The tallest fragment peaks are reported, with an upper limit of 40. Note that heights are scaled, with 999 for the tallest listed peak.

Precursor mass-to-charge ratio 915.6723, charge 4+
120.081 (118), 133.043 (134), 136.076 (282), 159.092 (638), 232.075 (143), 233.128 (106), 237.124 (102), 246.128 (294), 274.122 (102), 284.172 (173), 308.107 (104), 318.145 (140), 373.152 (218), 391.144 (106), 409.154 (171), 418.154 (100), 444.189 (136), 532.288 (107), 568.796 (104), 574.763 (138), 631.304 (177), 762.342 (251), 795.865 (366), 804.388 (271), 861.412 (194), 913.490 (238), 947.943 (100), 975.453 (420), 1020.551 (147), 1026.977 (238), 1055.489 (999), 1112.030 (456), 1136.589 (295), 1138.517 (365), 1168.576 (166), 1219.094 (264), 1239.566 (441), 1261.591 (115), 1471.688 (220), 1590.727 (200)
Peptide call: GEWAC[+57.0215]IPYSQLRDQC[+57.0215]IVDDITYNVN[+0.9840]DTFHK via the M+1 peak, strong, 90%
Mods: carbamidomethylation on C5, carbamidomethylation on C15 and deamidation on N25
Molecular formula: C160H236N42O53S2
Monoisotopic mass: 3657.6504 Da
Measured neutral mass: 3658.660 Da (M+1 peak)
Labelled peaks: 120.081 is imm F, 133.043 is imm C(cam), 136.076 is imm Y, 159.092 is imm W, 284.172 is y2, 373.152 is b3, 418.154 is int. WAC[+57.0215], 444.189 is b4, 532.288 is y4, 762.342 is y6, 861.412 is y7, 975.453 is y8, 1138.517 is y9, 1239.566 is y10, 1471.688 is y24 2+

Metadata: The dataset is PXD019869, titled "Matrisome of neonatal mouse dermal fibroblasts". The sample analysed here came from Mus musculus. Experimental condition: material: extracellular matrix deposited by neonatal dermal fibroblasts; genotype: Spag17 heterozygous; extract: decellularized matrix, urea solubilized, deglycosylated, Lys-C/trypsin digest. Digested with trypsin. Data were collected on LTQ Orbitrap Velos.